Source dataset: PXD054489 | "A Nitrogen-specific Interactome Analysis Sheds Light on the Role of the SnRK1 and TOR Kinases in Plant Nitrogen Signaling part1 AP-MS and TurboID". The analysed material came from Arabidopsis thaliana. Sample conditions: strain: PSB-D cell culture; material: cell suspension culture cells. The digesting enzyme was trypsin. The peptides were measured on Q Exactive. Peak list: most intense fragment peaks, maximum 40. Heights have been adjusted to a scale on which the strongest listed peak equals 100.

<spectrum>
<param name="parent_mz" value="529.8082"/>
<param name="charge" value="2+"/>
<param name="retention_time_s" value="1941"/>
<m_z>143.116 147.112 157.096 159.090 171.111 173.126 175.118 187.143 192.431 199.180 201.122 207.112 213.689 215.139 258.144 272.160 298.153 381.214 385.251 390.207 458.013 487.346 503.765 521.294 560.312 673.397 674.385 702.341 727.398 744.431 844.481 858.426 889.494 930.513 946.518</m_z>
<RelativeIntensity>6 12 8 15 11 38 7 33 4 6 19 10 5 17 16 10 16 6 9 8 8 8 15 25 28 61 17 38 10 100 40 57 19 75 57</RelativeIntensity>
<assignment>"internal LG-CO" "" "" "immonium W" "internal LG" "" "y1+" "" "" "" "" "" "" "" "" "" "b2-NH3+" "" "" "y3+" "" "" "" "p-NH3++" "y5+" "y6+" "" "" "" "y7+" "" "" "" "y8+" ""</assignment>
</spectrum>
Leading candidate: KWALGLQSR
Estimated probability: 0.99
Runners-up: nothing close
Modifications: none
Theoretical neutral mass: 1057.6033 Da
Error: -1.3 ppm
Share of listed intensity explained: 43%
Bond coverage: 6 of 8
Precursor neutral mass: 1057.602 Da
Stretches of unproven order: G5-L6, Q7-S8